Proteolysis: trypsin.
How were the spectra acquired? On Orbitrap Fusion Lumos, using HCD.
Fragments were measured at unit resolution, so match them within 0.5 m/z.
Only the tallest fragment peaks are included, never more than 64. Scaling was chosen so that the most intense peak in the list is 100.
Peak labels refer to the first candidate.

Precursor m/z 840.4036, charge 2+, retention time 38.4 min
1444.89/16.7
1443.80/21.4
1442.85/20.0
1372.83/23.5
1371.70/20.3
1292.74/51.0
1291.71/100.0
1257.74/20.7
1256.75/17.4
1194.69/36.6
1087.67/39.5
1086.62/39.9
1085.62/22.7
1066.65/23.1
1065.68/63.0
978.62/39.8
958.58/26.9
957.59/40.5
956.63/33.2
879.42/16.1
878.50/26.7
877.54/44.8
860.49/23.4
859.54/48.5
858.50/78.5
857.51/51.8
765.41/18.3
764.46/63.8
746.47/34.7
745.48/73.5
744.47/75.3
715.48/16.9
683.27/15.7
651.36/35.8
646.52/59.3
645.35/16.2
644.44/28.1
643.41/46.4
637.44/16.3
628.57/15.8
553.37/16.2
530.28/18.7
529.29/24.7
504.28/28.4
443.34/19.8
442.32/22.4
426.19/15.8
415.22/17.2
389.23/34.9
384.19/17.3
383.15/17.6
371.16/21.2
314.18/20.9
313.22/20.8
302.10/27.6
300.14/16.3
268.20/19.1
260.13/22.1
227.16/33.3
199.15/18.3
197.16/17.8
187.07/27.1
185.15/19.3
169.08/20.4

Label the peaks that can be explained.
169.08 [b2-H2O] | 187.07 [b2] | 260.13 [y2] | 302.10 [b3] | 371.16 [b4-H2O] | 389.23 [y3] | 504.28 [y4] | 646.52 [y11²⁺] | 651.36 [y5] | 764.46 [y6] | 765.41 [y6 iso1] | 877.54 [y7] | 878.50 [y7 iso1] | 978.62 [y8] | 1065.68 [y9] | 1066.65 [y9 iso1] | 1194.69 [y10] | 1291.71 [y11] | 1292.74 [y11 iso1]

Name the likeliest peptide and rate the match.
1. ADDSPESTILFDELK 0.99

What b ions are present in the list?
b2 and b3.

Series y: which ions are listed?
y2, y3, y4, y5, y6, y7, y8, y9, y10 and y11.

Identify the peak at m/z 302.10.
m/z 302.10 represents b3, namely the first 3 residues (ADD), charge 1+.